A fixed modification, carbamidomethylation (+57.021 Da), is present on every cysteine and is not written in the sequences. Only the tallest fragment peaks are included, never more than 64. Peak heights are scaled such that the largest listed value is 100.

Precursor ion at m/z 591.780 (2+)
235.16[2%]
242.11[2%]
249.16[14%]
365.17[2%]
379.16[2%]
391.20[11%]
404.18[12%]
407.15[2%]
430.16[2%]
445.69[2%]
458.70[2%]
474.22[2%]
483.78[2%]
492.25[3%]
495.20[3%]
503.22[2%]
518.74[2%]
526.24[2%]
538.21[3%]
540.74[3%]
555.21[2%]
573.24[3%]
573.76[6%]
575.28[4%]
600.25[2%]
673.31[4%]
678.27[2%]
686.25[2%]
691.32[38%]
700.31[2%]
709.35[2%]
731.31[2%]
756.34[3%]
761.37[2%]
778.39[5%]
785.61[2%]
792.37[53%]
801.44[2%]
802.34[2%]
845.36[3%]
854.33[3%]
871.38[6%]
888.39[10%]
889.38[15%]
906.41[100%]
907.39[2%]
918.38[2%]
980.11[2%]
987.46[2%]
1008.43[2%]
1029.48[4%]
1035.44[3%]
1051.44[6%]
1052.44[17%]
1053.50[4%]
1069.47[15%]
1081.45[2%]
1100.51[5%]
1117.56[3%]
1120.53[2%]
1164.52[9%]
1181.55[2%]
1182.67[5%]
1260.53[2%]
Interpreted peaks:
  404.18 y3 +NDR
  691.32 y5 +TW
  792.37 y6 +T
  906.41 y7 +N
  1069.47 y8 +Y
  391.20 b3 +LYN
  492.25 b4 +T
  573.24 y4-NH3
  673.31 y5-H2O
  888.39 y7-H2O
  889.38 y7-NH3
  1052.44 y8-NH3
  526.24 y8-H2O++
  575.28 b5-H2O
  761.37 b6-H2O
  249.16 a2
  379.16 int(YNT)
  503.22 int(NTTW)
Ranking:
* LYNTTWNDR: 0.99
Chemical formula: C52H75N15O17 | Explained intensity: 70% | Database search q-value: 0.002 | Measured neutral mass: 1181.545 Da | Termini: one end was not made by the enzyme | Residues whose order the peaks leave open: T5-W6, N7-R9

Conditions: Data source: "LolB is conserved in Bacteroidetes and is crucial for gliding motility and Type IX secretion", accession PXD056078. The specimen is from Flavobacterium johnsoniae. For digestion, trypsin was used. The instrument used was timsTOF Pro.